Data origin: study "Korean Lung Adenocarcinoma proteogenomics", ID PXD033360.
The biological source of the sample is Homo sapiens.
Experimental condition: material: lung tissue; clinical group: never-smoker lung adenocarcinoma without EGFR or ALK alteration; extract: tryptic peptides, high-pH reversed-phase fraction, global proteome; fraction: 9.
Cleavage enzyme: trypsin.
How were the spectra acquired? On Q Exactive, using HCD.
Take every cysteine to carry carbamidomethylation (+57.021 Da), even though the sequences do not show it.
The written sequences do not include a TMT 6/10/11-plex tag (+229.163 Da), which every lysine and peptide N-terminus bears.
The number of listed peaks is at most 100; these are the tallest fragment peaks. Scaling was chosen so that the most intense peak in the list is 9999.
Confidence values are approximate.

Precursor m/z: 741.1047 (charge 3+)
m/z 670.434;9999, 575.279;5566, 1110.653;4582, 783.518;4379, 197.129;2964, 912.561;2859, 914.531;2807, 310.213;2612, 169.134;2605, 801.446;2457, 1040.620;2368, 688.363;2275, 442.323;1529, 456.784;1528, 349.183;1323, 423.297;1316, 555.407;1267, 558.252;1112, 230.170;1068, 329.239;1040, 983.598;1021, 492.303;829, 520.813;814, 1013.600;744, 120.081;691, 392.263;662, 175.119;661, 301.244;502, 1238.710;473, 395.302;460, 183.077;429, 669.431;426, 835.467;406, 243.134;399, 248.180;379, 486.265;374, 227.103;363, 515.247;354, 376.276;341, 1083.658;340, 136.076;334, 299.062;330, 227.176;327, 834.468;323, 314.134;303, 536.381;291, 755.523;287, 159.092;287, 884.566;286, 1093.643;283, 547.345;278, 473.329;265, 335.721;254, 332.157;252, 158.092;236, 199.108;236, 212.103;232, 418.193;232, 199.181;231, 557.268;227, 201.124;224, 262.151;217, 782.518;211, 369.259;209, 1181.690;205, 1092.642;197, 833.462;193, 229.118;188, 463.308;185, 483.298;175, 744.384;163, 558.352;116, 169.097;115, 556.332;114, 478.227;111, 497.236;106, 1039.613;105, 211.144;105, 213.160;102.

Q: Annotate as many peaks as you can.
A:
175.119: y1 +R
262.151: y2 +S
349.183: y3 +S
478.227: y4 +E
575.279: y5 +P
688.363: y6 +I
801.446: y7 +L
914.531: y8 +L
1013.600: y9 +V
1110.653: y10 +P
1181.690: y11 +A
1238.710: y12 +G
329.239: b1 +V
442.323: b2 +L
555.407: b3 +L
670.434: b4 +D
783.518: b5 +I
912.561: b6 +E
983.598: b7 +A
1040.620: b8 +G
158.092: y1-NH3
332.157: y3-NH3
557.268: y5-H2O
558.252: y5-NH3
1092.642: y10-H2O
1093.643: b9-H2O
301.244: a1
755.523: a5
884.566: a6
169.097: internal AP
169.134: internal PV-CO
197.129: internal PV
199.108: internal PE-CO
199.181: internal LL-CO
201.124: internal LD-CO
211.144: internal IP
213.160: internal VL
227.103: internal PE
227.176: internal LL
229.118: internal LD
243.134: internal IE
310.213: internal PVL
314.134: internal PES
423.297: internal PVLL
536.381: internal PVLLI
230.170: whole tag

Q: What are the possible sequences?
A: VLLDIEAGAPVLLIPESSR, probability 99%

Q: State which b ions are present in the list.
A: b1, b2, b3, b4, b5, b6, b7 and b8.

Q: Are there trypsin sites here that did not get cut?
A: No.

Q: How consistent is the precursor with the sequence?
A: We calculate m/z 741.1050, so the error is -0.4 ppm.